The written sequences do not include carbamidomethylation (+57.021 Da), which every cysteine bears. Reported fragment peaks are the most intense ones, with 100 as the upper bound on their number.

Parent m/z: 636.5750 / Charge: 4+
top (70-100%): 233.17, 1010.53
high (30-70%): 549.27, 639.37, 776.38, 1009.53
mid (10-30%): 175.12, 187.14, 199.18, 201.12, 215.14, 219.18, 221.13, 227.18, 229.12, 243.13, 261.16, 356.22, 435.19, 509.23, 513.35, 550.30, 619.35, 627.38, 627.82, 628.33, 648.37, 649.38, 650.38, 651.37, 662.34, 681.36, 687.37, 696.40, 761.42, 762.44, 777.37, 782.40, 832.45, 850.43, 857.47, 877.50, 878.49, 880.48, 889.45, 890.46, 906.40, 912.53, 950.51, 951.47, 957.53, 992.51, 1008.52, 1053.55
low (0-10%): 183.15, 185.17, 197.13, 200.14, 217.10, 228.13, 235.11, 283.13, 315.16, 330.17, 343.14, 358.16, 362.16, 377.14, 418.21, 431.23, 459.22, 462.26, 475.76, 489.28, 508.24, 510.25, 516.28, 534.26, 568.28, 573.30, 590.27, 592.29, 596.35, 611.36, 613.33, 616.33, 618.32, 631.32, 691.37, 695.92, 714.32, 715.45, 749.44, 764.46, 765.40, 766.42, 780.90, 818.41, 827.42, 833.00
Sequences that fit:
1. TVSGNTVEYALTDLEPATEYTLR: 90%
PTMs: none
Precursor error: +10.6 ppm
Share of listed intensity explained: 8%
Backbone bonds with an ion: 7 of 22
Organism: Homo sapiens
Fragment assignments: 175.12 (y1), 201.12 (b2), 431.23 (a5), 459.22 (b5), 475.76 (y8++), 681.36 (y5), 782.40 (y6), 950.51 (y8), 992.51 (y17++)

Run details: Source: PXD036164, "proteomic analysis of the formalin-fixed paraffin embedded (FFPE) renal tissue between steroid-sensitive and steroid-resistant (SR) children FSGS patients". The specimen is from Homo sapiens. The proteins had been digested by trypsin. Measured on Q Exactive HF (HCD).